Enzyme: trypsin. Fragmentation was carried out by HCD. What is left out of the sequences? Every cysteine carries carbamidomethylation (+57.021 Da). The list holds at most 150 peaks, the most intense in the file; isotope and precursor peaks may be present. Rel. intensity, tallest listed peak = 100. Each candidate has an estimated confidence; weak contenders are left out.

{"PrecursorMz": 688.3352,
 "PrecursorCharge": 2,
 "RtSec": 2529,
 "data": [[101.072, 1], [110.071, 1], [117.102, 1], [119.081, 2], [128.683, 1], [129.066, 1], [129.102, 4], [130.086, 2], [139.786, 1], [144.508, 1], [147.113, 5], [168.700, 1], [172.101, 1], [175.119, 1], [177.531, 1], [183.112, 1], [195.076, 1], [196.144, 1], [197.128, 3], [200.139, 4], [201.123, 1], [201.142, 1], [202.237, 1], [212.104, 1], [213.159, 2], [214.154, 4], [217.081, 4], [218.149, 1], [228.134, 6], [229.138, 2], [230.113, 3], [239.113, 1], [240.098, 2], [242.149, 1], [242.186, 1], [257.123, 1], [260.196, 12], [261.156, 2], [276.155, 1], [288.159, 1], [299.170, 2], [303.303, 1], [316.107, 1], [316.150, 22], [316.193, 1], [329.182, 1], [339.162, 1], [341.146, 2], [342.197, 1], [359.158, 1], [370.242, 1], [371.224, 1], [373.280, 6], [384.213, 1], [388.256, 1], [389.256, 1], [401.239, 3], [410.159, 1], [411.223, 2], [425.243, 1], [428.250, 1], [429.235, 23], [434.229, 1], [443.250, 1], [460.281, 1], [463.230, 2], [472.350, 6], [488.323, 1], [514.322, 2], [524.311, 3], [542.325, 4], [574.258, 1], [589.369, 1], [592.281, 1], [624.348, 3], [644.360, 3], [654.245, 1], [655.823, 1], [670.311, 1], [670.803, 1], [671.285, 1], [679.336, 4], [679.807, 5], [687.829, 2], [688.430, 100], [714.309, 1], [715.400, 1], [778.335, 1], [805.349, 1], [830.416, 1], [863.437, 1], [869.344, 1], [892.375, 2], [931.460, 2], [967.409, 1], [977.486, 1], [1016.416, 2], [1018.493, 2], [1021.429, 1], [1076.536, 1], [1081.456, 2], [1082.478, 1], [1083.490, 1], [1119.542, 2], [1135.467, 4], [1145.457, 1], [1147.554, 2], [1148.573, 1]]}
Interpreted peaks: 147.113 (y1 +K) | 218.149 (y2 +A) | 434.229 (y4 +SE) | 644.360 (y6 +PL) | 715.400 (y7 +A) | 830.416 (y8 +D) | 931.460 (y9 +T) | 1018.493 (y10 +S) | 1119.542 (y11 +T) | 257.123 (b2 +QQ) | 129.102 (y1-H2O) | 130.086 (y1-NH3) | 200.139 (y2-H2O) | 201.123 (y2-NH3) | 329.182 (y3-H2O) | 239.113 (b2-H2O) | 240.098 (b2-NH3) | 341.146 (b3-NH3) | 714.309 (b7-H2O) | 101.072 (a1) | 679.336 (parent-H2O²⁺) | 201.142 (y2-H2O+i)
Sequence: QQTSTDAPLSEAK (confident)
Mods: none
Formula: C56H94N16O24
Error: -5.0 ppm
Precursor neutral mass: 1374.656 Da
Order taken from the database: P8-L9, S10-E11